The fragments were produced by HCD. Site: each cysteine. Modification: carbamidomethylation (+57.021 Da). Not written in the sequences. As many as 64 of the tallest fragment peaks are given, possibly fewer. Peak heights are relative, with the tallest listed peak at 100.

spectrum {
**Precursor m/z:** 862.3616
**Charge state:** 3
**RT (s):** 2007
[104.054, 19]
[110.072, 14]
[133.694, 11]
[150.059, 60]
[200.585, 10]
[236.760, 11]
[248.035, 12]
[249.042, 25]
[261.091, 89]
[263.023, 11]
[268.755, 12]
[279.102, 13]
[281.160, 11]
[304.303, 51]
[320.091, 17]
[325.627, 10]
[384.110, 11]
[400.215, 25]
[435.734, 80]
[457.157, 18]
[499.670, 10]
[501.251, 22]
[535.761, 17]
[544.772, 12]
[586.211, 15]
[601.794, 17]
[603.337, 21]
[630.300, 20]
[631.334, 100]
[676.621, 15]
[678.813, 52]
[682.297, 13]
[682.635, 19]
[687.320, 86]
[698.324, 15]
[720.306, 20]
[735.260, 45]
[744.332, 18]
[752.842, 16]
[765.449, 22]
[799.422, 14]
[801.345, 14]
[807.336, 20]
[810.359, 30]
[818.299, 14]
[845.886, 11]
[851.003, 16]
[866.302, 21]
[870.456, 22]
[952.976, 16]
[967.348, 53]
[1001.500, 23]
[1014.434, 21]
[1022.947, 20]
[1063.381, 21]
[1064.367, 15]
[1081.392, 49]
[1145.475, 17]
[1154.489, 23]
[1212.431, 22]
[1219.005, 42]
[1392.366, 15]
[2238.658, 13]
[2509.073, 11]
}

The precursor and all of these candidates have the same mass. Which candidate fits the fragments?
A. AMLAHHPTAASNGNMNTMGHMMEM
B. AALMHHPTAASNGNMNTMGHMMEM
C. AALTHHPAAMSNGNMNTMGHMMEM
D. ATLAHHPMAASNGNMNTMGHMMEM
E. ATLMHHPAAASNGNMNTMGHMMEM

Candidate C. Series b and y, matched ions: 15 for A, 15 for B, 20 for C, 16 for D and 15 for E.

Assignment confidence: confident, 99%
Matched peaks: y1 at 150.059; y2 at 279.102; y6 at 735.260; y7 at 866.302; y8 at 967.348; y9 at 1081.392; y10 at 1212.431; b6 at 631.334; b8 at 799.422; b8^2 at 400.215; b9 at 870.456; b9^2 at 435.734; b10 at 1001.500; b10^2 at 501.251; b11^2 at 544.772; b12^2 at 601.794; b13^2 at 630.300; b14^2 at 687.320; b15^2 at 752.842; b20^2 at 1022.947; y2-18 at 261.091; y9-18 at 1063.381; y9-17 at 1064.367; b11-18^2 at 535.761; b14-17^2 at 678.813; b15-17^2 at 744.332; b16-17^2 at 801.345; b20-17^2 at 1014.434; b22-17^2 at 1145.475; a6 at 603.337; Imm-M at 104.054; Imm-H at 110.072